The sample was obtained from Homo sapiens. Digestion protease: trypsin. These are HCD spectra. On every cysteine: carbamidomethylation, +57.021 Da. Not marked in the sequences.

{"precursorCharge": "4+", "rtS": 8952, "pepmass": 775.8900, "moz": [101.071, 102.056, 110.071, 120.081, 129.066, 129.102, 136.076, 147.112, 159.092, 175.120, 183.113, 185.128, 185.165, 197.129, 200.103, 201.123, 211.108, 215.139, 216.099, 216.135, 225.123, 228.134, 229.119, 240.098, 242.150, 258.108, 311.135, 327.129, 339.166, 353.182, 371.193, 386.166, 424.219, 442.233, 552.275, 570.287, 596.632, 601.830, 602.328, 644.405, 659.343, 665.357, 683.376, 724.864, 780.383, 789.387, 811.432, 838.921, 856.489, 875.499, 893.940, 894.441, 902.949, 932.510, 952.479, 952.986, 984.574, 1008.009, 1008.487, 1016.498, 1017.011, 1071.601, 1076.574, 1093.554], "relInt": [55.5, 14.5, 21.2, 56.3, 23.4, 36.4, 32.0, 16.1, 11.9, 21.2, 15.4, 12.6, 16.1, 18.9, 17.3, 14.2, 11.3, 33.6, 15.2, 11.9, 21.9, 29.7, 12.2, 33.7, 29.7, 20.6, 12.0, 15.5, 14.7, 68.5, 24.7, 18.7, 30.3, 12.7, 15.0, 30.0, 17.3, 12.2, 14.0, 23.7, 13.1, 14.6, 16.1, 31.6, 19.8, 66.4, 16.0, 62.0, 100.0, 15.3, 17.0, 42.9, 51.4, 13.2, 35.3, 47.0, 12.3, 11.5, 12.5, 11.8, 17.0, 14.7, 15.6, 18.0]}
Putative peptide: ELQAQLQEQQVQVEMDMSKPDLTAALR isolated at M+1 [0.75]; alternatively ELQAQLQEQQ[+0.9840]VQVEMDMSKPDLTAALR [0.05]; alternatively ELQAQLQEQ[+0.9840]QVQVEMDMSKPDLTAALR [0.05]
Protein match: Desmin (DES, P17661)
Location: 249-275
Species: Homo sapiens
Neutral mass: 3099.531 Da (M+1 peak)
Ion assignments (best match): 101.071 = immonium Q; 102.056 = a1+; 175.120 = y1+; 185.128 = internal AL; 200.103 = internal QA; 201.123 = internal VE-CO; 211.108 = internal VE-H2O; 215.139 = a2+; 216.135 = internal SK; 225.123 = b2-H2O+; 228.134 = internal QV; 229.119 = internal VE; 240.098 = internal QE-H2O; 242.150 = internal LQ; 258.108 = internal QE; 353.182 = b3-H2O+; 371.193 = b3+; 386.166 = internal QEQ; 424.219 = b4-H2O+; 442.233 = b4+; 552.275 = b5-H2O+; 570.287 = b5+; 601.830 = y11++; 602.328 = y11++ 13C; 644.405 = y6+; 659.343 = y12++; 665.357 = b6-H2O+; 683.376 = b6+; 724.864 = y13++; 780.383 = y14-H2O++; 789.387 = y14++; 811.432 = b7+; 838.921 = y15++; 856.489 = y8+; 893.940 = y16-H2O++; 894.441 = y16-NH3++; 902.949 = y16++; 952.479 = y17++; 952.986 = y17++ 13C; 984.574 = y9+; 1008.009 = y18-NH3++; 1016.498 = y18++; 1071.601 = y10+